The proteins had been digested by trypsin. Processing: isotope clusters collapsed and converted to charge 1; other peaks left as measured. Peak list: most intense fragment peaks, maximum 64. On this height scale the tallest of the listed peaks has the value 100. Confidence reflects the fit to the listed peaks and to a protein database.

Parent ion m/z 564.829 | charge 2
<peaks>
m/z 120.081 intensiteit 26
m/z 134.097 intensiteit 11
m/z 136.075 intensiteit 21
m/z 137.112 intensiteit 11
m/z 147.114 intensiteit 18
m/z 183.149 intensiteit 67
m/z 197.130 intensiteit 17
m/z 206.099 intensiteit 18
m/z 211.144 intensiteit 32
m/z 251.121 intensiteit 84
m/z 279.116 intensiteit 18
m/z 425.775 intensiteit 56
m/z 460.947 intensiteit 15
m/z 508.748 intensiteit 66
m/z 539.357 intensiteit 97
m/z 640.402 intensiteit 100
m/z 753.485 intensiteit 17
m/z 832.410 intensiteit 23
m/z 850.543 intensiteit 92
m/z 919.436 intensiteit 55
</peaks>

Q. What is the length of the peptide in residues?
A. Number of residues: 10.

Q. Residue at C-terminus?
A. Lysine (K).

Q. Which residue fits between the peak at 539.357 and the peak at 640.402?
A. The spacing of 101.045 matches threonine (T), whose residue mass is 101.048.

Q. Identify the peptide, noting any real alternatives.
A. MFPLTPPVVK (prob. 0.99)

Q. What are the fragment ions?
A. y1+ (147.114), y5+ (539.357), y6+ (640.402), y7+ (753.485), y8+ (850.543), y8++ (425.775), b2+ (279.116), a2+ (251.121), int. PL-CO (183.149), int. PV (197.130), int. PL (211.144), imm(F) (120.081)

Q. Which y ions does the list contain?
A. y1, y5, y6, y7 and y8.

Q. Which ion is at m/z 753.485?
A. m/z 753.485: y7+, the last 7 residues (LTPPVVK), charge 1+.

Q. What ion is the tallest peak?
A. That peak, m/z 640.402, is y6+: the last 6 residues (TPPVVK), charge 1+.

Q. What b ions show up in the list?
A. b2.